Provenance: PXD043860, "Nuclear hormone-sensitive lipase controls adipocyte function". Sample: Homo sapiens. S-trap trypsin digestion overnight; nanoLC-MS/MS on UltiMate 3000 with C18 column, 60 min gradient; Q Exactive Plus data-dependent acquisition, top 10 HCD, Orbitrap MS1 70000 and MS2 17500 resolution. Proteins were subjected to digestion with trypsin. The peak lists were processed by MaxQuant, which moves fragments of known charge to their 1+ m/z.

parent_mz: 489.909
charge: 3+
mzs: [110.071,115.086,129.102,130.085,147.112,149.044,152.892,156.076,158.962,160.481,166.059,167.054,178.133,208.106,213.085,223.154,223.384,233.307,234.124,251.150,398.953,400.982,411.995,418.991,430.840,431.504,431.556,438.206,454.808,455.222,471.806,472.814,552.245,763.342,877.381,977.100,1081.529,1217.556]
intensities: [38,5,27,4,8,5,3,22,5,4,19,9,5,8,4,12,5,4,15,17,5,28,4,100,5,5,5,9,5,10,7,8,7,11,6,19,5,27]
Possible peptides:
* LHPDKNPNNPNAH (0.99)
Modified residues: none | Elemental formula: C62H94N22O20 | Cleavages seen: 6 of 12 | Precursor neutral mass: 1466.705 Da | Order not fixed by the main ion series: L1-H2, P3-K5, P7-N8, P10-A12
Peak annotations:
| m/z | ion |
|---|---|
| 110.071 | immonium H |
| 1217.556 | y11 |
| 156.076 | y1 |
| 251.150 | b2 |
| 223.154 | a2 |
| 763.342 | y7 |
| 455.222 | internal PDKN |
| 438.206 | y4 |
| 552.245 | y5 |
| 877.381 | y8 |